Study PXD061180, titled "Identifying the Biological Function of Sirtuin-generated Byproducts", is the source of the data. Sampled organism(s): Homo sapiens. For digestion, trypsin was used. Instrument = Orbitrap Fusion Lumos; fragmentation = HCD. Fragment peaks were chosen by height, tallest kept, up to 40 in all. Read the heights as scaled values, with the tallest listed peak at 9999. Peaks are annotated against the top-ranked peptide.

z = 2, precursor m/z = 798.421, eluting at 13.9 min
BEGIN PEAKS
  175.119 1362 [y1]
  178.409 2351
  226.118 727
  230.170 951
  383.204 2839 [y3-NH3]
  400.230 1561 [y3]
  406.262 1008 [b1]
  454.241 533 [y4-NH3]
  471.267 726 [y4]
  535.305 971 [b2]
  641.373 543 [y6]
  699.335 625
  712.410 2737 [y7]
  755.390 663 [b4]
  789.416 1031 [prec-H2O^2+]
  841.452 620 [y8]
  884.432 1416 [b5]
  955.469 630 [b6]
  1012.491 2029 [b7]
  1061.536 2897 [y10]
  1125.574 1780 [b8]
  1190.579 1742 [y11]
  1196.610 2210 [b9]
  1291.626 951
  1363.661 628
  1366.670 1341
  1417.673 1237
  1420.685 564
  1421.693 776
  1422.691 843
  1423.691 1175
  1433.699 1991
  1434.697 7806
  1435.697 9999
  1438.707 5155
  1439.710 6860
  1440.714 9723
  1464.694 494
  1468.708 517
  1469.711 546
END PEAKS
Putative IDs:
1. [+304.2071]-TEGYEAGLAPQR: 99%
Mods: a TMTpro tag on the N-terminus
Chemical formula: C63[13C]7H111N17[15N]2O23
Theoretical neutral mass: 1594.8276 Da
Intensity explained: 33%
Bond coverage: 9 of 11
From protein: Zinc finger protein ZPR1 (ZPR1, O75312)
Species: Homo sapiens
Observed mass: 1594.827 Da
Order taken from the database: G3-Y4, P10-Q11